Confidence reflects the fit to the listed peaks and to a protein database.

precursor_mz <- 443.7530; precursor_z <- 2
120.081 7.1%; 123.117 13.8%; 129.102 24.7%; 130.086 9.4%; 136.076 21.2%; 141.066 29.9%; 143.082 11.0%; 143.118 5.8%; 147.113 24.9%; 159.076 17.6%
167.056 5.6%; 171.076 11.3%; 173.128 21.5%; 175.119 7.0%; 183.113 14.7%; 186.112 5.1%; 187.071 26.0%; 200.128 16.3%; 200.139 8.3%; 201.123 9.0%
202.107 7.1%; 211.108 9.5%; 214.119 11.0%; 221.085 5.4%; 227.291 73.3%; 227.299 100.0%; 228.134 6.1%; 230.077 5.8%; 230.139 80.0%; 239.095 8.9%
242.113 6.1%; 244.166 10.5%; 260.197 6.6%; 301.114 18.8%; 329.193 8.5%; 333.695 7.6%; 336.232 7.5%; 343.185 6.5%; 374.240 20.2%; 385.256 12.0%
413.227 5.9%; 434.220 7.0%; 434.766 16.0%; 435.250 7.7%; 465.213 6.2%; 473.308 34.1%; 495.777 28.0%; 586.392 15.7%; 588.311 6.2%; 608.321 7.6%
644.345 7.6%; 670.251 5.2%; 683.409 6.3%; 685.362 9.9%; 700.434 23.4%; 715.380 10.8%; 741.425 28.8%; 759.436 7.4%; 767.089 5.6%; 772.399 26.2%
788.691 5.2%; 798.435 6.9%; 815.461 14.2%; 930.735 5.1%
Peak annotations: 147.113: y1; 260.197: y2; 374.240: y3; 473.308: y4; 586.392: y5; 700.434: y6; 815.461: y7; 187.071: b2; 301.114: b3; 129.102: y1-H2O; 130.086: y1-NH3; 683.409: y6-NH3; 798.435: y7-NH3; 159.076: a2
Sequence: ADNLVNLK
Reliability: near certain
Other possibilities: -
Monoisotopic mass: 885.4920 Da | Explained intensity: 25% | Bonds covered: 7 of 7 | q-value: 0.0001 | Protein: Integrin alpha-2 (ITGA2, P17301) | Organism: Homo sapiens | Measured neutral mass: 885.491 Da

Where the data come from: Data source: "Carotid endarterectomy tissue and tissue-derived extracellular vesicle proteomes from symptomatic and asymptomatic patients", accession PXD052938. The sample originates from Homo sapiens. Digest: trypsin. Precursors were fragmented using HCD; instrument: Orbitrap Exploris 480.